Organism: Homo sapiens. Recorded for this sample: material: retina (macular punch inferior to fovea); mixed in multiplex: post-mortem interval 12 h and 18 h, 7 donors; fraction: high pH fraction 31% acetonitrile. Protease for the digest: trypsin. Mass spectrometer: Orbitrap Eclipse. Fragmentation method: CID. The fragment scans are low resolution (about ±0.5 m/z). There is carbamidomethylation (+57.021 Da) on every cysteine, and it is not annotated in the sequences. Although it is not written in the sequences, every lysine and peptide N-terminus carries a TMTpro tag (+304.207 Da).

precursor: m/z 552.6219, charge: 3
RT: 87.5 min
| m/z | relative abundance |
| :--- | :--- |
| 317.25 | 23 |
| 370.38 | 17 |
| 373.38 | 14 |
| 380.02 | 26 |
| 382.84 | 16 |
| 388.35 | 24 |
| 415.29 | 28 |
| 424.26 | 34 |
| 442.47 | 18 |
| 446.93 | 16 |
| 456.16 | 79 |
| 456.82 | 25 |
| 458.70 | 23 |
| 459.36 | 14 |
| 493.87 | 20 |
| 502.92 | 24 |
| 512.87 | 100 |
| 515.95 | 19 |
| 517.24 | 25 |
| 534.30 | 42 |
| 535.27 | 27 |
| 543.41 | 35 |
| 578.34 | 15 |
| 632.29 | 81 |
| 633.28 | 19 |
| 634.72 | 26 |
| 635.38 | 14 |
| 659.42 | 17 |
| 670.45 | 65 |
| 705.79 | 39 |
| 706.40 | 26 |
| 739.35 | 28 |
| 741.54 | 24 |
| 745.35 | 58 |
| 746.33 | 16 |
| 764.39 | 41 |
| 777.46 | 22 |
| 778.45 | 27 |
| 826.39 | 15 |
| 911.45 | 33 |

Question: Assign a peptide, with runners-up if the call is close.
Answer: LCWFLDEAAAR
Match confidence: very high
Close rivals: none

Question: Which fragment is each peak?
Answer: 317.25 = y3, 373.38 = y7++, 388.35 = y4, 446.93 = y8++, 512.87 = b5++, 517.24 = y5, 578.34 = b2, 632.29 = y6, 633.28 = y6 M+1, 634.72 = b7++, 670.45 = b8++, 705.79 = b9++, 741.54 = b10++, 745.35 = y7, 764.39 = b3, 911.45 = b4

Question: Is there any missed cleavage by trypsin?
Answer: Missed cleavages: none.

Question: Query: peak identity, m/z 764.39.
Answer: The identity of the m/z 764.39 peak is b3: the first 3 residues (LCW), charge 1+.

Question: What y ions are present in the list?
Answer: y3, y4, y5, y6, y7 and y8.